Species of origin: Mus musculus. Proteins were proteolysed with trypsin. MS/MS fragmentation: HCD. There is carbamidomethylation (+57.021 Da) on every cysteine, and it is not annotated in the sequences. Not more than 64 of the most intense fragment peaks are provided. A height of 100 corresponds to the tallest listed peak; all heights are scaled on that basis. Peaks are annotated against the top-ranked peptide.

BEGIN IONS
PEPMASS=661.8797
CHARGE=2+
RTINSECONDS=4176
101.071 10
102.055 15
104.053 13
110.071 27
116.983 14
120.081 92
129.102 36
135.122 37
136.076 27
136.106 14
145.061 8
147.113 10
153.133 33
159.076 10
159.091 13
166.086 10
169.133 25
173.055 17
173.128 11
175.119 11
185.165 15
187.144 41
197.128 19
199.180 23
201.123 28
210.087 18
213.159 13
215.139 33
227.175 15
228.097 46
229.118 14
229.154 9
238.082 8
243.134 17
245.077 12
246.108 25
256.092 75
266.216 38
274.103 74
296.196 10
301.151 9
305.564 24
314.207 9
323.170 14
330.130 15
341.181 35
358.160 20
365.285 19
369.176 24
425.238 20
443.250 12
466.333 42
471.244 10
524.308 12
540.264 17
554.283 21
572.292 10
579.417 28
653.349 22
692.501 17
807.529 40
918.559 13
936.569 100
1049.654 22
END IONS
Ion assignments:
Imm-E	102.055
y(1)-H2O	135.122
y(1)-NH3	136.106
a(2)	145.061
y(1)	153.133
b(2)	173.055
a(3)	246.108
b(3)-H2O	256.092
y(2)	266.216
b(3)	274.103
int. ITV-H2O	296.196
int. ITV	314.207
int. IED	358.160
y(3)	365.285
b(4)-H2O	369.176
int. DIIT	443.250
y(4)	466.333
int. IEDI	471.244
y(5)	579.417
y(6)	692.501
y(7)	807.529
y(8)-H2O	918.559
y(8)	936.569
y(9)	1049.654
ID: DGTIEDIITVLK[+6.0201]
Reliability: 99%
Modified residues: a heavy SILAC label on K12 | Theoretical neutral mass: 1321.7436 Da | Explained intensity: 46% | Backbone bonds with an ion: 10 of 11 | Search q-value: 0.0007 | Source protein: Formin-like protein 3 (Fmnl3, Q6ZPF4) | Position in protein: 990-1001 | Taxon: Mus musculus | Precursor neutral mass: 1321.745 Da | Order taken from the database: D1-G2